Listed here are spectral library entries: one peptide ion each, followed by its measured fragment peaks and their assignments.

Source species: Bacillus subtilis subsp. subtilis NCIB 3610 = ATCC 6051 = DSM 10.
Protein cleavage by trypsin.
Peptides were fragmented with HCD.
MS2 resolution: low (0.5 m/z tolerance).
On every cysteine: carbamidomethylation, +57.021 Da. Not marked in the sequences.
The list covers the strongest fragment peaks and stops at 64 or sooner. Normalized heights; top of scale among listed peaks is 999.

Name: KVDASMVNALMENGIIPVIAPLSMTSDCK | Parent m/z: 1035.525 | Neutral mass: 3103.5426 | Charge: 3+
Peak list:
[731.41] 999
[1039.48] 430
[1038.44] 399 [y_9]
[310.25] 261
[1063.73] 248
[916.39] 215 [b_9]
[1109.43] 209 [y_10]
[381.23] 179
[710.09] 174 [y_13++]
[1029.46] 138 [b_10]
[1110.51] 136 [y_10 iso1]
[610.23] 128 [y_5]
[1030.39] 126
[828.26] 118 [y_7]
[1040.48] 116
[515.66] 105 [b_10++]
[764.86] 101
[307.15] 96 [y_2]
[917.32] 96 [b_9 iso1]
[1031.64] 92
[458.92] 89 [b_9++]
[982.50] 82
[1176.65] 80
[1111.45] 77
[243.11] 77
[432.13] 76
[509.29] 72 [y_4]
[1112.46] 71
[545.15] 69
[311.22] 68
[733.11] 67
[285.19] 67
[353.31] 65
[1161.56] 64
[215.21] 62
[1160.57] 62 [b_11]
[414.07] 62
[774.09] 60
[787.44] 59 [b_15++]
[981.65] 59
[299.17] 58
[501.27] 57 [b_5]
[714.14] 56
[500.08] 55
[284.21] 55
[504.13] 54
[261.07] 54
[767.18] 53
[785.31] 52
[1041.40] 52
[211.16] 50 [b_2-NH3]
[741.15] 49
[829.30] 49 [y_7 iso1]
[301.16] 49
[532.39] 49
[369.20] 49
[616.05] 48
[713.04] 47
[382.23] 46
[830.18] 45
[779.15] 45
[343.19] 43 [b_3]
[351.17] 42
[268.22] 41
Reliability: 99%

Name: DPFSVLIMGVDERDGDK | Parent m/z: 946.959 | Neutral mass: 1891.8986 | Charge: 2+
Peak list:
[1122.64] 999
[528.16] 732 [b_5-H2O]
[429.08] 653 [b_4-H2O]
[889.99] 629
[659.23] 593 [b_6]
[660.22] 544
[1121.37] 504 [y_10]
[990.34] 500 [y_9]
[719.26] 468 [y_6]
[447.17] 396 [b_4]
[360.16] 377 [b_3]
[991.42] 370 [y_9 iso1]
[529.23] 357
[430.11] 255 [b_4-H2O iso1]
[245.13] 252
[773.28] 251
[546.17] 248 [b_5]
[213.16] 241 [b_2]
[772.26] 239 [b_7]
[720.22] 224 [y_6 iso1]
[217.15] 213
[314.13] 213
[834.33] 197 [y_7]
[332.10] 191 [a_3]
[342.13] 183 [b_3-H2O]
[544.20] 182
[591.05] 178
[448.06] 178
[413.24] 168
[500.21] 167
[431.12] 160
[938.78] 158
[1001.58] 152
[992.45] 149
[518.07] 146
[228.20] 143
[361.07] 139
[976.30] 137
[547.31] 135
[657.31] 130
[403.17] 129
[319.05] 125 [y_3]
[201.08] 120
[596.18] 119
[1089.42] 116
[1088.41] 113
[934.08] 112
[300.16] 111
[973.87] 110
[227.11] 110
[642.16] 110
[357.02] 107
[561.50] 106
[282.15] 104
[573.11] 102
[641.21] 100 [b_6-H2O]
[1107.49] 98
[845.14] 97
[385.12] 94
[631.21] 94 [a_6]
[589.94] 92
[516.20] 92
[903.37] 91 [b_8]
[414.17] 90
Reliability: 99%

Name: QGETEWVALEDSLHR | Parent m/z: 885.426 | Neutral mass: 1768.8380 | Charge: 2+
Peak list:
[877.18] 999 [precursor-NH3++]
[573.19] 955
[940.47] 800 [y_8]
[941.46] 588 [y_8 iso1]
[1040.45] 508
[512.22] 467 [y_4]
[574.24] 429
[315.06] 369 [b_3]
[230.15] 332
[1039.49] 324 [y_9]
[510.16] 316
[381.13] 275
[869.38] 270 [y_7]
[399.11] 261 [b_4-NH3]
[748.24] 261
[231.14] 250
[298.14] 244
[870.39] 220
[511.10] 217
[528.11] 214 [b_5-NH3]
[714.13] 212 [b_6-NH3]
[297.19] 211
[756.21] 205 [y_6]
[513.25] 205 [y_4 iso1]
[627.19] 203 [y_5]
[213.15] 200
[316.14] 199
[757.27] 184
[1114.46] 167
[416.10] 165 [b_4]
[442.13] 160
[1041.50] 155
[398.15] 150 [b_4-H2O]
[227.15] 149
[248.21] 149
[417.10] 149
[541.12] 148
[728.22] 146
[312.20] 135 [y_2]
[527.12] 132 [b_5-H2O]
[363.06] 127
[445.23] 126
[635.47] 125
[258.23] 123
[483.09] 123
[715.33] 117 [b_6-NH3 iso1]
[456.99] 115
[545.24] 110 [b_5]
[400.08] 109
[476.07] 108
[745.36] 107
[739.29] 106 [y_6-NH3]
[371.19] 104
[342.22] 103
[868.38] 102
[364.01] 100
[555.16] 99
[426.18] 99
[354.28] 97
[270.09] 96
[382.23] 96
[604.13] 96
[296.18] 96
[942.53] 95
Reliability: 99%

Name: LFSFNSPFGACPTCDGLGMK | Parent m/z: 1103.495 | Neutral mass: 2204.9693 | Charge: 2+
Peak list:
[978.67] 999 [y_9]
[1138.39] 340 [y_10]
[755.95] 334 [y_14++]
[505.22] 310 [y_5]
[233.16] 298 [a_2]
[261.19] 266 [b_2]
[359.09] 247
[330.28] 245 [b_3-H2O]
[474.14] 229
[929.37] 225
[335.19] 225 [y_3]
[348.28] 208 [b_3]
[771.24] 188
[620.24] 176 [y_6]
[349.17] 173
[400.12] 170
[587.20] 160
[780.31] 153 [y_7]
[1139.29] 139 [y_10 iso1]
[235.15] 136
[207.14] 134
[239.13] 131
[436.21] 121
[240.19] 121
[418.19] 116
[696.39] 112 [b_6]
[513.22] 112
[428.16] 108
[790.89] 107
[533.20] 104
[634.14] 104
[564.15] 104
[772.44] 103
[373.01] 102
[456.08] 100
[258.17] 99
[531.11] 99
[357.23] 98
[399.16] 98
[473.29] 97
[799.11] 97
[486.15] 89
[1120.42] 89 [y_10-H2O]
[314.26] 89
[651.21] 87
[930.26] 87
[881.18] 86 [y_8]
[1006.28] 86
[547.15] 85
[262.16] 85
[1094.51] 85 [precursor-H2O++]
[228.19] 83
[669.02] 82
[633.33] 80
[448.19] 80 [y_4]
[1172.49] 79
[569.15] 79
[217.10] 78
[668.12] 78 [a_6]
[364.14] 77
[514.40] 76
[918.25] 75
[790.16] 75
[451.27] 75
Reliability: 99%

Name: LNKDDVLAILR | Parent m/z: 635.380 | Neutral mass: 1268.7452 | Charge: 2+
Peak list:
[914.44] 999 [y_8]
[522.02] 747 [y_9++]
[585.26] 522 [y_5]
[799.40] 478 [y_7]
[626.86] 365
[915.57] 361 [y_8 iso1]
[472.22] 353 [y_4]
[684.33] 342 [y_6]
[578.98] 341 [y_10++]
[226.21] 325
[1042.59] 315 [y_9]
[526.76] 183
[243.23] 176
[275.20] 175
[584.25] 169
[228.18] 163 [b_2]
[586.31] 157
[800.47] 150 [y_7 iso1]
[204.12] 145
[570.10] 142
[401.31] 140 [y_3]
[1043.64] 139 [y_9 iso1]
[618.20] 139
[747.25] 138
[685.32] 133
[288.21] 130 [y_2]
[513.43] 129
[388.28] 116
[665.27] 112
[471.15] 111 [b_4]
[209.06] 108
[211.11] 99 [b_2-NH3]
[551.28] 97
[339.19] 95 [b_3-NH3]
[473.20] 93 [y_4 iso1]
[492.13] 83
[561.39] 81
[454.21] 79
[571.08] 77
[1167.59] 77
[244.22] 74
[552.58] 74
[574.88] 74
[666.23] 73
[359.11] 72
[391.18] 67
[341.12] 63
[271.09] 61 [y_2-NH3]
[231.12] 61
[358.20] 60
[298.22] 60
[330.15] 59
[345.16] 59
[474.95] 59
[738.11] 59
[215.18] 58
[250.15] 57
[369.14] 57
[706.19] 55
[399.17] 55
[443.12] 54 [a_4]
[240.13] 53
[633.02] 53
[540.00] 52
Reliability: 99%